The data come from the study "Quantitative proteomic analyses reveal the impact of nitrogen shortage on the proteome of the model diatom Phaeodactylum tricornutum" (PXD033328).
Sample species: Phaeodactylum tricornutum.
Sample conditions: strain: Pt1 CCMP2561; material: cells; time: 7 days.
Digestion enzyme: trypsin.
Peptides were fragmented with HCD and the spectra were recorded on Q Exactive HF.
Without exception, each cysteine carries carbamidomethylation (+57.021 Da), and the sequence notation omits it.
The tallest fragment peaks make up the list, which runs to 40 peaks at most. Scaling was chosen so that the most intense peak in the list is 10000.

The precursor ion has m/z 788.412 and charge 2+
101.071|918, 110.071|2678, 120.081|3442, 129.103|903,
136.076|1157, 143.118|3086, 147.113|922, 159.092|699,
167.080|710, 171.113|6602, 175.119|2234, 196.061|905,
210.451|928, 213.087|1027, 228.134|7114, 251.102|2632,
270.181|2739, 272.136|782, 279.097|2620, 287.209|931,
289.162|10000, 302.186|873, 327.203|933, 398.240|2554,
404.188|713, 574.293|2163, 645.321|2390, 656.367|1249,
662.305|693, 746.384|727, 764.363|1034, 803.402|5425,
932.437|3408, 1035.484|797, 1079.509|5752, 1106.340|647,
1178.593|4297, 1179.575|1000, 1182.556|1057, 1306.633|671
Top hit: AVVQVFEGTAGIDNR
How sure: 0.99
Other contenders: n/a
Modifications: none
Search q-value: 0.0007
Stretches of unproven order: A1-V2, G11-I12
Fragment ions:
101.071|918 imm Q, 110.071|2678 ?, 120.081|3442 imm F, 129.103|903 ?,
136.076|1157 ?, 143.118|3086 a2, 147.113|922 ?, 159.092|699 ?,
167.080|710 ?, 171.113|6602 b2, 175.119|2234 y1, 196.061|905 ?,
210.451|928 ?, 213.087|1027 ?, 228.134|7114 int VQ, 251.102|2632 ?,
270.181|2739 b3, 272.136|782 y2-NH3, 279.097|2620 ?, 287.209|931 ?,
289.162|10000 y2, 302.186|873 ?, 327.203|933 int VVQ, 398.240|2554 b4,
404.188|713 y3, 574.293|2163 y5, 645.321|2390 y6, 656.367|1249 ?,
662.305|693 ?, 746.384|727 y7, 764.363|1034 ?, 803.402|5425 y8,
932.437|3408 y9, 1035.484|797 ?, 1079.509|5752 y10, 1106.340|647 ?,
1178.593|4297 y11, 1179.575|1000 ?, 1182.556|1057 ?, 1306.633|671 y12